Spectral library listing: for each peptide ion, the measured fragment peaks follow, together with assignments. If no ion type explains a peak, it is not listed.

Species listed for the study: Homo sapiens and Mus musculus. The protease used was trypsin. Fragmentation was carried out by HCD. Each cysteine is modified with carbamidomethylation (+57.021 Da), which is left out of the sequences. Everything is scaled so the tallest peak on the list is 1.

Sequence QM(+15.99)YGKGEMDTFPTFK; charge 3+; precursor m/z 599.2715
120.081 = 1.000 [imm F]
129.102 = 0.464 [y(1)-H2O+]
130.086 = 0.219 [y(1)-NH3+]
136.076 = 0.385 [imm Y]
147.113 = 0.403 [y(1)+]
171.113 = 0.075 [int PT-CO]
181.097 = 0.067 [int PT-H2O]
186.124 = 0.125 [int GK]
199.107 = 0.058 [int PT]
246.645 = 0.065 [y(4)++]
259.074 = 0.205 [b(2)-NH3+]
294.181 = 0.266 [y(2)+]
395.229 = 0.072 [y(3)+]
396.671 = 0.054 [b(7)-H2O++]
474.263 = 0.080 [y(4)-H2O+]
492.281 = 0.512 [y(4)+]
593.268 = 0.153 [precursor-H2O+++]
639.348 = 0.143 [y(5)+]
679.320 = 0.069 [y(12)++]
740.402 = 0.146 [y(6)+]
760.858 = 0.160 [y(13)++]
793.317 = 0.156 [b(7)-NH3+]
837.411 = 0.049 [y(7)-H2O+]
855.427 = 0.246 [y(7)+]
986.468 = 0.112 [y(8)+]
1039.393 = 0.060 [b(9)-NH3+]
1172.545 = 0.103 [y(10)+]
Probability correct: 0.99

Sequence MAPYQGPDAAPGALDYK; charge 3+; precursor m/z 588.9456
129.102 = 0.563 [y(1)-H2O+]
130.086 = 0.253 [y(1)-NH3+]
136.076 = 0.451 [imm Y]
147.113 = 0.427 [y(1)+]
175.090 = 0.217 [a(2)+]
203.085 = 0.119 [b(2)+]
226.118 = 0.147 [int APG]
270.109 = 0.158 [int GPD]
310.177 = 0.353 [y(2)+]
341.144 = 0.080 [int GPDA]
382.203 = 0.397 [y(7)++]
389.182 = 0.218 [int PYQ]
425.204 = 0.116 [y(3)+]
454.229 = 0.400 [int PGALD]
591.265 = 0.107 [b(5)+]
648.286 = 0.084 [b(6)+]
666.343 = 0.224 [y(6)+]
745.387 = 0.081 [y(7)-H2O+]
763.399 = 1.000 [y(7)+]
834.438 = 0.085 [y(8)+]
860.371 = 0.152 [b(8)+]
887.462 = 0.092 [y(9)-H2O+]
931.407 = 0.101 [b(9)+]
Probability correct: 0.99

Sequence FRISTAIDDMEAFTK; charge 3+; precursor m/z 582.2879
120.081 = 0.558 [imm F]
129.103 = 0.378 [y(1)-H2O+]
147.113 = 0.343 [y(1)+]
201.123 = 0.180 [int IS]
248.163 = 0.133 [y(2)+]
395.236 = 0.190 [y(3)+]
595.312 = 0.195 [y(5)+]
648.388 = 0.230 [a(6)+]
676.383 = 1.000 [b(6)+]
726.348 = 0.203 [y(6)+]
841.375 = 0.280 [y(7)+]
956.399 = 0.455 [y(8)+]
1019.526 = 0.168 [b(9)+]
Probability correct: 0.99